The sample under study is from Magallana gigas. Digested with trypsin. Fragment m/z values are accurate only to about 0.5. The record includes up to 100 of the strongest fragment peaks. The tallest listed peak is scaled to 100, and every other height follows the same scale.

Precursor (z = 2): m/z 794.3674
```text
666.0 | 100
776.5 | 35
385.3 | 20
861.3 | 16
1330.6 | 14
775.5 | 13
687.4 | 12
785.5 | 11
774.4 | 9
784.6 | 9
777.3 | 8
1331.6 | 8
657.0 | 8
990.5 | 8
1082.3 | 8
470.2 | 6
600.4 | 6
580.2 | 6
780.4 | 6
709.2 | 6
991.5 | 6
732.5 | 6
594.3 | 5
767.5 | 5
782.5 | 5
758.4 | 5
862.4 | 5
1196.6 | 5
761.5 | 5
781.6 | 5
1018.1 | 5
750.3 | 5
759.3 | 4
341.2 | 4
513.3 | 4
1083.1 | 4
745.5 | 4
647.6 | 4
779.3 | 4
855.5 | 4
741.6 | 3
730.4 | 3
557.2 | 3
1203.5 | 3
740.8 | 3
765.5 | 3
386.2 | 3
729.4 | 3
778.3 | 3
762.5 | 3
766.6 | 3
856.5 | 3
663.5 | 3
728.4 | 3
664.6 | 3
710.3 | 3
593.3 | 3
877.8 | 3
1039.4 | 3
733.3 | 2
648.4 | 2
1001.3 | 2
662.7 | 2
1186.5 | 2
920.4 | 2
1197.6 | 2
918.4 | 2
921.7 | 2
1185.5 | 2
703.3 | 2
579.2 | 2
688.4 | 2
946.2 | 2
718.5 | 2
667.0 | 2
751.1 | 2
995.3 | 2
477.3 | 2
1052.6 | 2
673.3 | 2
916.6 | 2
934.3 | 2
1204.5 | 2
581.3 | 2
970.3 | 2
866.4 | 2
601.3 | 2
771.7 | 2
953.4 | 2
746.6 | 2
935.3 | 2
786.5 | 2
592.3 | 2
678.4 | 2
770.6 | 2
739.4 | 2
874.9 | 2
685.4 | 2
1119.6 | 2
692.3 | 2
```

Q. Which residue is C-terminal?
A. The residue is arginine (R).

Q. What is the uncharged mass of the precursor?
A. The calculation (m/z − 1.00728) × 2 returns 1586.720 Da.

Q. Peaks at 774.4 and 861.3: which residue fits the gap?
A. They sit 86.9 apart, and that matches serine (S) (residue mass 87.0).

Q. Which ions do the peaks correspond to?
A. 666.0: y_12 2+; 385.3: y_3; 861.3: y_8; 1330.6: y_12; 687.4: y_6; 785.5: p-H2O 2+; 774.4: y_7; 1331.6: y_12 isotope; 657.0: y_12-H2O 2+; 990.5: y_9; 600.4: y_5; 580.2: b_5-H2O; 709.2: b_6-H2O; 991.5: y_9 isotope; 862.4: y_8 isotope; 513.3: y_4; 1203.5: b_11; 386.2: y_3 isotope; 1186.5: b_11-NH3; 1185.5: b_11-H2O; 688.4: y_6 isotope; 1204.5: b_11 isotope; 601.3: y_5 isotope

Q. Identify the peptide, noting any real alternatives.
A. EQPNEESSSSQPLR [0.99]

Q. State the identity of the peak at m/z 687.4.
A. The peak at m/z 687.4 is y_6: the last 6 residues (SSQPLR), charge 1+.

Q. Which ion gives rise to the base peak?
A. The peak at m/z 666.0 comes from y_12 2+, that is, the last 12 residues (PNEESSSSQPLR), charge 2+.

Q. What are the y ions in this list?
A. y3, y4, y5, y6, y7, y8, y9 and y12.